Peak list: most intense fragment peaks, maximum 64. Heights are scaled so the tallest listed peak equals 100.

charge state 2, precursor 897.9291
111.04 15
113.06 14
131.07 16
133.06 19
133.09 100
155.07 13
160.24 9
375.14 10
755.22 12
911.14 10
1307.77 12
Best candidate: MDGAVM[Oxidation]EGPLFLQSQR, 55%
Observed mass: 1793.844 Da
Identified fragments:
m/z 375.14: b4+

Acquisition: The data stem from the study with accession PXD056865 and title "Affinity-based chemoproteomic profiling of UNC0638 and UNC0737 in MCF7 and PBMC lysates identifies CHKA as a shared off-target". Organism of origin: Homo sapiens. Experimental condition: strain: peripheral blood mononuclear cells; material: whole cell lysate; extract: affinity pull-down on immobilised UNC0965 (biotinylated UNC0638). Cleaved with trypsin. Source instrument: Q Exactive. Charge deconvolution was applied to those fragments whose charge was readable.